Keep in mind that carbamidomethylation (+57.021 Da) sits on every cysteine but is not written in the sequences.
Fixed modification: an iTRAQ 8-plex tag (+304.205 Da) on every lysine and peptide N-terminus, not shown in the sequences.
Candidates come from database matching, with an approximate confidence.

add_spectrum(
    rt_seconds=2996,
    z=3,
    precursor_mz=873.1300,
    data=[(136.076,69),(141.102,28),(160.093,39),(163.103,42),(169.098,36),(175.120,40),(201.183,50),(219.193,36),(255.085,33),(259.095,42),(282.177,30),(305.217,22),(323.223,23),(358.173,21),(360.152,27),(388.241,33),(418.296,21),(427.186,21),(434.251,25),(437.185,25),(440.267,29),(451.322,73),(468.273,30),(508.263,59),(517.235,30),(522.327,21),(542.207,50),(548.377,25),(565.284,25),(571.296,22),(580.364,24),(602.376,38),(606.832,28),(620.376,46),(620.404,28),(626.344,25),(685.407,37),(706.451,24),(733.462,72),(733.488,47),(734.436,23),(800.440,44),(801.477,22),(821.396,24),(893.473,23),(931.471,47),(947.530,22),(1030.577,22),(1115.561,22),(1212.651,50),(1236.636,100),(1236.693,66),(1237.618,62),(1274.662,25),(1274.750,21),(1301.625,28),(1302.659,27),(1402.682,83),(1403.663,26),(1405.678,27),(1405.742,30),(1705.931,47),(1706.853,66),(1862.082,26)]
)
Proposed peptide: TTILPAEEDMPAIMDSFK, highly likely, 90%
PTMs: only the fixed ones
Calculated monoisotopic mass: 2616.3640 Da
Bond coverage: 8 of 17
Protein's organism: Arachis hypogaea
Observed mass: 2616.368 Da
Annotation: 451.322 = y1, 1212.651 = y8, 733.488 = b4, 931.471 = y5, 800.440 = y4, 602.376 = b3-H2O, 685.407 = y3, 1405.742 = b10, 606.832 = y8^2+, 620.404 = b3, 1274.662 = b9

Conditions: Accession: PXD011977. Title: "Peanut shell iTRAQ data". The sample was sourced from Arachis hypogaea. Experimental condition: run type: fraction series; material: shell; extract: high-pH reversed-phase peptide fraction; itraq channels: mixed treatment conditions. The protease used was trypsin. Mass spectrometer used: TripleTOF 5600.